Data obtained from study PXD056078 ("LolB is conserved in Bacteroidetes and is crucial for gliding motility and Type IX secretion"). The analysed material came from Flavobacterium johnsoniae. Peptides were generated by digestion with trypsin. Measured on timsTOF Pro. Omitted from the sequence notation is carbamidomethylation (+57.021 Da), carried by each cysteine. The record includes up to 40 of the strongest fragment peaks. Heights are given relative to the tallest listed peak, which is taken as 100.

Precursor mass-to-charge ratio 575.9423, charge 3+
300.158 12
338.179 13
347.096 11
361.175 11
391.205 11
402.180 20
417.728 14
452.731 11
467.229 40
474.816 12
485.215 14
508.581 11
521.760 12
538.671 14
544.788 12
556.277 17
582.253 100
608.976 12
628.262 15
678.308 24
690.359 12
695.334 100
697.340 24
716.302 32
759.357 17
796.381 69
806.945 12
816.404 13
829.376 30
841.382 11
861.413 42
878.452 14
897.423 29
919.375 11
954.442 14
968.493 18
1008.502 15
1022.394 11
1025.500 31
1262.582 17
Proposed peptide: GEIQCIGATTLDEYR (0.99)
Mass error: +0.6 ppm
Intensity explained: 52%
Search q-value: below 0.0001
Observed mass: 1724.805 Da
Order taken from the database: G1-I3, Q4-I6, G7-A8, Y14-R15
What each peak is: b3 at 300.158; y2 at 338.179; int. IQC at 402.180; y3 at 467.229; y4 at 582.253; y5-NH3 at 678.308; y5 at 695.334; y6 at 796.381; b8 at 829.376; y7 at 897.423; y9 at 1025.500